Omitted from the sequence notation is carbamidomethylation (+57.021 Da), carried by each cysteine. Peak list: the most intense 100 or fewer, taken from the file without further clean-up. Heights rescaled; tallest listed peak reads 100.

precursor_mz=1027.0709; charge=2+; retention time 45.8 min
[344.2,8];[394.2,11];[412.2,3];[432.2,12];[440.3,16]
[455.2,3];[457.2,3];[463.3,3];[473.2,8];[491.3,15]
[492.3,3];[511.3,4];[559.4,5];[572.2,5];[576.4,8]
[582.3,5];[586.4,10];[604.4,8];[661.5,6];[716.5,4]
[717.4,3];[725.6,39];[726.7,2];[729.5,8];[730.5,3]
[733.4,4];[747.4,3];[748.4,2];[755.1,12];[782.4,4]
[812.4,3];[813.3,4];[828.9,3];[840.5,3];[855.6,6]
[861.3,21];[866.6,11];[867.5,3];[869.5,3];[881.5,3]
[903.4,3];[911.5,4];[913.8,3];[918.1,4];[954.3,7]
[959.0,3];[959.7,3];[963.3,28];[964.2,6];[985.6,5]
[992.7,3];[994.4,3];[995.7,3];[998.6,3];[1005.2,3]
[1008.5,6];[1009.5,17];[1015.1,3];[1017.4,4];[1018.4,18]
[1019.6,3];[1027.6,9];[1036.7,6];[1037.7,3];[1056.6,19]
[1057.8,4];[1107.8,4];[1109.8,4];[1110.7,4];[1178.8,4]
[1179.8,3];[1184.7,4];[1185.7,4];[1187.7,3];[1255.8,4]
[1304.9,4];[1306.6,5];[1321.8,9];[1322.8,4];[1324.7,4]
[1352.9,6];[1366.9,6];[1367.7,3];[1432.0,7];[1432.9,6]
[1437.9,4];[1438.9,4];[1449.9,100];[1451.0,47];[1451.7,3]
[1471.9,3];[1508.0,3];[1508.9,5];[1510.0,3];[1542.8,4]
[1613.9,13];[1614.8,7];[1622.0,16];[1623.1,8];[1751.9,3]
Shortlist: {"TLEFIPPAKPILGEDERK": 0.99}
Precursor error: +0.8 ppm | Bond coverage: 10 of 17 | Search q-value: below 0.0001
Fragment assignments: [(432.2, "y(3)"), (733.4, "y(6)"), (959.7, "y(8)"), (1056.6, "y(9)"), (1184.7, "y(10)"), (1255.8, "y(11)"), (1352.9, "y(12)"), (1449.9, "y(13)"), (725.6, "y(13)^2"), (855.6, "y(15)^2"), (344.2, "b(3)"), (491.3, "b(4)"), (604.4, "b(5)"), (869.5, "b(8)"), (1622.0, "b(15)"), (473.2, "b(4)-H2O"), (586.4, "b(5)-H2O"), (463.3, "a(4)"), (576.4, "a(5)"), (1018.4, "precursor-H2O^2"), (492.3, "b(4) iso1"), (1057.8, "y(9) iso1"), (1451.0, "y(13) iso1"), (1623.1, "b(15) iso1")]

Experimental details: Organism(s): Cutibacterium granulosum DSM 20700. Digest: trypsin. Acquisition: CID on Orbitrap Fusion Lumos. Fragment masses are of low resolution, good to about 0.5 m/z.